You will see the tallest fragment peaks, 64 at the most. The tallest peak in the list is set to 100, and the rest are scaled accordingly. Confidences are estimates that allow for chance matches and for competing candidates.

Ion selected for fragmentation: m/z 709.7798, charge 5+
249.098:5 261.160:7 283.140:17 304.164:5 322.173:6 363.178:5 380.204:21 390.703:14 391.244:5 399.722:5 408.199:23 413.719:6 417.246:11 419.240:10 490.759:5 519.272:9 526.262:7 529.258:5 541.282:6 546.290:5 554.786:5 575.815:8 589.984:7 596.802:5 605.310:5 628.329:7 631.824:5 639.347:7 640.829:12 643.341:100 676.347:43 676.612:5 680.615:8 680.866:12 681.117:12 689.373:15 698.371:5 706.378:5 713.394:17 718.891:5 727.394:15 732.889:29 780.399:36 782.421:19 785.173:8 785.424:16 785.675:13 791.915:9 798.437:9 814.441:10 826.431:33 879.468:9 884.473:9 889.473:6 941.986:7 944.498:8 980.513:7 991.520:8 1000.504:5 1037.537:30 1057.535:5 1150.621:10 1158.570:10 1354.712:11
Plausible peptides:
  AAQHPALHPGQTAAIVVDGKEVGFIGTVHPELER (confident, 99%)
Formula: C158H250N46O47
Monoisotopic mass: 3543.8586 Da
Error: +1.1 ppm
Explained intensity: 79%
Bonds covered: 23 of 33
Source protein: Phenylalanine--tRNA ligase beta subunit (pheT, B6EN07)
Measured neutral mass: 3543.863 Da
Stretches of unproven order: A1-H4, P5-L7, P9-G10, G19-K20, G23-F24, G26-T27, E33-R34
Ions assigned:
- 304.164: y_2
- 417.246: y_3
- 546.290: y_4
- 643.341: y_5
- 322.173: y_5++
- 780.399: y_6
- 390.703: y_6++
- 879.468: y_7
- 1037.537: y_9
- 519.272: y_9++
- 1150.621: y_10
- 575.815: y_10++
- 1354.712: y_12
- 727.394: y_13++
- 791.915: y_14++
- 884.473: y_16++
- 589.984: y_16+++
- 941.986: y_17++
- 628.329: y_17+++
- 991.520: y_18++
- 408.199: b_4
- 689.373: b_7
- 826.431: b_8
- 413.719: b_8++
- 980.513: b_10
- 490.759: b_10++
- 554.786: b_11++
- 605.310: b_12++
- 640.829: b_13++
- 676.347: b_14++
- 732.889: b_15++
- 782.421: b_16++
- 889.473: b_18++
- 529.258: y_4-NH3
- 596.802: b_12-NH3++
- 631.824: b_13-H2O++
- 380.204: a_4
- 798.437: a_8
- 706.378: precursor-NH3^5
- 261.160: int FI
- 283.140: int PGQ
- 363.178: int QHP
- 419.240: int HPAL
- 526.262: int PGQTAA

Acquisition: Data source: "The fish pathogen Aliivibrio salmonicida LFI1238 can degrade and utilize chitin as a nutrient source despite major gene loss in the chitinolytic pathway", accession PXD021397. The sample was taken from Aliivibrio salmonicida LFI1238. Digestion enzyme: trypsin. Spectra were acquired by HCD fragmentation; the instrument was Q Exactive.